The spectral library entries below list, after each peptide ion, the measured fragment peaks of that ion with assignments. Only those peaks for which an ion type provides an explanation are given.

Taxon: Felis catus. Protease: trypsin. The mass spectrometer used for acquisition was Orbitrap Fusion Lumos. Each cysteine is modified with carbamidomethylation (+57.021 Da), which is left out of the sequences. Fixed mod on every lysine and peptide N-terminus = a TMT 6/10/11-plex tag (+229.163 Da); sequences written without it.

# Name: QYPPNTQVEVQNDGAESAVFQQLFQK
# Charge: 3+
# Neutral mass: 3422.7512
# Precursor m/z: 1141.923
120.081 = 14 imm F
230.113 = 13 int TQ
230.170 = 33 whole tag
358.228 = 48 b1
376.275 = 45 y1
504.333 = 40 y2
521.290 = 100 b2
651.402 = 63 y3
764.487 = 33 y4
892.545 = 20 y5
930.485 = 21 b6
1003.578 = 23 y6-NH3
1020.606 = 21 y6
1058.541 = 24 b7
1157.609 = 22 b8
1167.672 = 41 y7
1286.657 = 35 b9
//
Confidence: high

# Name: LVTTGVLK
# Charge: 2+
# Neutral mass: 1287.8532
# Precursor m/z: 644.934
230.170 = 100 whole tag
315.259 = 28 a1
343.254 = 61 b1
376.275 = 51 y1
414.327 = 12 a2
442.322 = 33 b2
489.359 = 21 y2
543.371 = 12 b3
635.928 = 12 precursor-H2O^2+
701.440 = 16 b5
746.495 = 21 y5
772.515 = 10 a6
800.507 = 27 b6
847.544 = 57 y6
913.593 = 13 b7
946.613 = 44 y7
//
Confidence: high